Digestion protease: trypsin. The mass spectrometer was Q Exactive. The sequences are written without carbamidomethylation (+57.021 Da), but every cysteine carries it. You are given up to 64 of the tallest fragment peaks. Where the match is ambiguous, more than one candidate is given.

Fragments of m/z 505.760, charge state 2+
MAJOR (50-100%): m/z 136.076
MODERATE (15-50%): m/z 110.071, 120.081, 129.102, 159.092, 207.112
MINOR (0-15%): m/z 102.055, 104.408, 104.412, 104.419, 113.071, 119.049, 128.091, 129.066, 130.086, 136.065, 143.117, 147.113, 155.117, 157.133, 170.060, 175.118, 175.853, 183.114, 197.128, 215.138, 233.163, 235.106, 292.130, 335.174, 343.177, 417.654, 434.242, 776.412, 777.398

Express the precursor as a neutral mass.
Multiplying (m/z − 1.00728) by 2 gives a neutral mass of 1009.505 Da.

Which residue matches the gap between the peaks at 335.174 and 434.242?
Subtraction gives 99.068, which matches the residue mass of valine (V) (99.068).

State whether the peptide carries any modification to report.
Modifications to report: none.

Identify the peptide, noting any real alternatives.
YAGVWVGMK
Assignment confidence: very strong

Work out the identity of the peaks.
imm Y 136.076, a2 207.112, y1-H2O 129.102, imm W 159.092, y3 335.174, y1 147.113, y4 434.242, y1-NH3 130.086, y7 776.412, b2 235.106, int GVW 343.177, b3 292.130, int AG 129.066